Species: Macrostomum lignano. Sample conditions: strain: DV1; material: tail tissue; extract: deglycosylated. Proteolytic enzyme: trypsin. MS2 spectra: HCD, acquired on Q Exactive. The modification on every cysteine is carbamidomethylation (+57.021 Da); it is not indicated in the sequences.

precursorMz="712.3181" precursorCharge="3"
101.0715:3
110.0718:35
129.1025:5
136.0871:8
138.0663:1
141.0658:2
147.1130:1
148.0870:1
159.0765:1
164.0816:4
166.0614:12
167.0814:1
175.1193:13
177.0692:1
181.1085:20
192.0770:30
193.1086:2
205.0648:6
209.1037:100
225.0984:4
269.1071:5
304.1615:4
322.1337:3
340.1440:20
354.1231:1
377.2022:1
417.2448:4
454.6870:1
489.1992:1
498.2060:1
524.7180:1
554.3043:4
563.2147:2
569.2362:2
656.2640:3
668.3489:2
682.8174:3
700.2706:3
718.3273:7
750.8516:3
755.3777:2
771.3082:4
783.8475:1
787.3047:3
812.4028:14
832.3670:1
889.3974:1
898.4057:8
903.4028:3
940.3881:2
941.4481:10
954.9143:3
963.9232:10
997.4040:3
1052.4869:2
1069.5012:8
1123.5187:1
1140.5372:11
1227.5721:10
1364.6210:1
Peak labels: 175.1193: y1 +R, 304.1615: y2 +E, 417.2448: y3 +L, 554.3043: y4 +H, 668.3489: y5 +N, 755.3777: y6 +S, 812.4028: y7 +G, 941.4481: y8 +E, 1069.5012: y9 +Q, 1140.5372: y10 +A, 1227.5721: y11 +S, 1364.6210: y12 +H, 682.8174: y12^2, 783.8475: y14^2 +SD, 898.4057: y17^2 +GTA, 963.9232: y18^2 +M, 209.1037: b2 +AH, 340.1440: b3 +M, 771.3082: b8, 454.6870: b9^2 +H, 1123.5187: y10-NH3, 889.3974: y17-H2O^2, 954.9143: y18-H2O^2, 322.1337: b3-H2O, 489.1992: b10-H2O^2, 524.7180: b11-H2O^2, 181.1085: a2, 141.0658: GT-H2O internal, 159.0765: GT internal, 225.0984: HS internal, 269.1071: HM internal, 101.0715: immonium Q, 110.0718: immonium H
Top hit: AHMGTASDHSAQEGSNHLER
Reliability: 99%
Molecular formula: C84H131N31O33S | Calculated monoisotopic mass: 2133.9246 Da | Precursor mass error: +3.7 ppm | Explained intensity: 74%